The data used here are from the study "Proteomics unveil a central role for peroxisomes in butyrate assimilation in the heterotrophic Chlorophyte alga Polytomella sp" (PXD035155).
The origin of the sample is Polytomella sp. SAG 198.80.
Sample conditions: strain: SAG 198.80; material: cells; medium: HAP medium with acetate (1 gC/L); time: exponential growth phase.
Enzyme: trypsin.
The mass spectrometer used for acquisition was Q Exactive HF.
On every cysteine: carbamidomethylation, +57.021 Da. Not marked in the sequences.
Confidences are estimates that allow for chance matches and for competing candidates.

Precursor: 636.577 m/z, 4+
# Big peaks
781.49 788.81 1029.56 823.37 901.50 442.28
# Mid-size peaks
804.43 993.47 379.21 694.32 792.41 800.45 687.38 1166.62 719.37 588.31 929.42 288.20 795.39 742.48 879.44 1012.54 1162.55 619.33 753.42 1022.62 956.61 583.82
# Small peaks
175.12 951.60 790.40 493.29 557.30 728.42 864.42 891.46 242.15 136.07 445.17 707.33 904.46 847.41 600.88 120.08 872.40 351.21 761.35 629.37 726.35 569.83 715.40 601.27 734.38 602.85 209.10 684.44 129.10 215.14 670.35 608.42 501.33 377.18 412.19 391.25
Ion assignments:
| m/z | ion |
|---|---|
| 175.12 | y1 |
| 288.20 | y2 |
| 588.31 | y5 |
| 687.38 | y6 |
| 800.45 | y7 |
| 901.50 | y8 |
| 1029.56 | y9 |
| 1166.62 | y10 |
| 583.82 | y10^2+ |
| 619.33 | y11^2+ |
| 719.37 | y13^2+ |
| 804.43 | y15^2+ |
| 209.10 | b2 |
| 379.21 | b4 |
| 694.32 | b6 |
| 823.37 | b7 |
| 412.19 | b7^2+ |
| 993.47 | b9 |
| 790.40 | b22^3+ |
| 670.35 | y6-NH3 |
| 1012.54 | y9-NH3 |
| 351.21 | a4 |
| 215.14 | internal-TL |
| 242.15 | internal-AGL |
| 445.17 | internal-PW[Dioxidation]E |
Peptide candidates:
  HAGLPW[Dioxidation]ELGLAEAHQTLVANDLR (85%)
  something unlisted (15%)
Mods: dioxidation on W6 | Elemental formula: C112H175N33O35 | Calculated monoisotopic mass: 2542.2928 Da | Matched intensity: 51% | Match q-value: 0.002 | Stretches of unproven order: H1-A2, G3-L4, P5-W6, A11-E12, A19-D21